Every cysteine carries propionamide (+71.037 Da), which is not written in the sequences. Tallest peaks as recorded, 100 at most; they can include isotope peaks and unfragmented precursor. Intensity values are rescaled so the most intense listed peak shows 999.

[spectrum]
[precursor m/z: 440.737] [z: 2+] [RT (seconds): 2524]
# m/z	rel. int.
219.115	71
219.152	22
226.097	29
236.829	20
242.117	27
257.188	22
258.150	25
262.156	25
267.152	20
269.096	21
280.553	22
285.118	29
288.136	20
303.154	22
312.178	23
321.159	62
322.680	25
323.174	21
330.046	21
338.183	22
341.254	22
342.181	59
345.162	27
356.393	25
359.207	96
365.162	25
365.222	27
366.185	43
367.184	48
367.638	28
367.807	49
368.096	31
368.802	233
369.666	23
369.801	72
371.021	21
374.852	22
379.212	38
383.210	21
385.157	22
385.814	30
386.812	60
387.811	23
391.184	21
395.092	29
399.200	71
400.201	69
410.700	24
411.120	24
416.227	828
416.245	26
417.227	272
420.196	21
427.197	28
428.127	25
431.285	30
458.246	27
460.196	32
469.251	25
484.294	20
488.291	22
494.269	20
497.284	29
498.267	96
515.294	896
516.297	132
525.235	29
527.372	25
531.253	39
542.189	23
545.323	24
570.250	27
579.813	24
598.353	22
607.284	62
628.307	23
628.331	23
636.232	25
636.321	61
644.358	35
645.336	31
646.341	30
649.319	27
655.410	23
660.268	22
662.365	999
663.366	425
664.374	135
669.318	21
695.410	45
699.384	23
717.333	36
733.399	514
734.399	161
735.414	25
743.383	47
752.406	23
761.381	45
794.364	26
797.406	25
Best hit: FAFVGPSR 99%
Modified residues: none
Chemical formula: C42H61N11O10
Calculated monoisotopic mass: 879.4603 Da
Intensity explained: 67%
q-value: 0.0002
Peaks accounted for: 662.37: y6, 515.29: y5, 416.23: y4, 733.40: y7, 663.37: y6 M+1, 417.23: y4 M+1, 734.40: y7 M+1, 664.37: y6 M+2, 516.30: y5 M+1, 498.27: y5-NH3, 359.21: y3, 219.12: b2, 399.20: y4-NH3, 342.18: y3-NH3, 366.19: b3, 644.36: y6-H2O, 645.34: y6-NH3, 497.28: y5-H2O, 242.12: internal-GPS, 322.68: y6-H2O 2+, 258.15: y5 2+, 262.16: y2, 338.18: a3, 323.17: y6-NH3 2+

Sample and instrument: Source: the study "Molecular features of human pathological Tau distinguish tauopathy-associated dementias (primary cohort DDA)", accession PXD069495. Organism(s): Homo sapiens. Experimental condition: material: cerebral cortex; clinical group: chronic traumatic encephalopathy; extract: sarkosyl-insoluble fraction. Proteins were proteolysed with trypsin. Acquired on timsTOF Pro.